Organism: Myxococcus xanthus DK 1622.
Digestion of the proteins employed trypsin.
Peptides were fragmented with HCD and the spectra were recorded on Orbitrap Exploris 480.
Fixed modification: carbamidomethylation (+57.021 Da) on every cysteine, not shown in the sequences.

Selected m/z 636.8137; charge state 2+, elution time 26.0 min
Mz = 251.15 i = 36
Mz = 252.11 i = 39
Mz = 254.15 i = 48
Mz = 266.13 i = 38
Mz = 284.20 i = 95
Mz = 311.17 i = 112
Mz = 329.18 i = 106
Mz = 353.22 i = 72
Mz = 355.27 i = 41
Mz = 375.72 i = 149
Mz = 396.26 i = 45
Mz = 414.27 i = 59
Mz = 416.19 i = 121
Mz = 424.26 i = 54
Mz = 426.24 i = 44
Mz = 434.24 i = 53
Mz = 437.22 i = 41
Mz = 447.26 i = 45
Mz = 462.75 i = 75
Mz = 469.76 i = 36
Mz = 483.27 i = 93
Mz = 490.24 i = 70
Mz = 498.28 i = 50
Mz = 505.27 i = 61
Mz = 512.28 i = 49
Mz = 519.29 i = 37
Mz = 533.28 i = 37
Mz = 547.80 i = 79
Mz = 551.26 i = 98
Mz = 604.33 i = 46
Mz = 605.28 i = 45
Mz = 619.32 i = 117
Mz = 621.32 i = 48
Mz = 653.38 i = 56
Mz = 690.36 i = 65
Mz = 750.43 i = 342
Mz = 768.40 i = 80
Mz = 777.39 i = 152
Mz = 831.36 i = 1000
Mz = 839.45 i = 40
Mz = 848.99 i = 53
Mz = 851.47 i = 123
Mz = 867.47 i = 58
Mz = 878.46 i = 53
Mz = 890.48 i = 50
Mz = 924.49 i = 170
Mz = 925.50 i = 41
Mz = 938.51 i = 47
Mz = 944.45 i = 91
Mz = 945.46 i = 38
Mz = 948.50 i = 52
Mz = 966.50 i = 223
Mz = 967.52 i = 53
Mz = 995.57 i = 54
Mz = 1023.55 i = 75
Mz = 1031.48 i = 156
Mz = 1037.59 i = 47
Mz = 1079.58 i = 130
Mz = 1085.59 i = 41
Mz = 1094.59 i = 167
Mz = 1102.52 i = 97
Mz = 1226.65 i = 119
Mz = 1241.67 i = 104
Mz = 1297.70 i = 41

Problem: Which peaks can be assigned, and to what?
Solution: 311.17 -> b4-H2O, 329.18 -> b4, 416.19 -> y6++, 424.26 -> b5-H2O, 490.24 -> y3, 831.36 -> y6, 944.45 -> y7, 1031.48 -> y8, 1102.52 -> y9

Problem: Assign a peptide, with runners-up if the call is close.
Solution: GLASLPEDWER, probability 0.99
Apparently also in the isolation window: ILGVVTRPEGQVAFIDTPGIHQAK (4+, m/z 637.36): 284.20 -> b3, 483.27 -> y4, 653.38 -> y6, 750.43 -> y7, 851.47 -> y8, 966.50 -> y9, 1079.58 -> y10, 1226.65 -> y11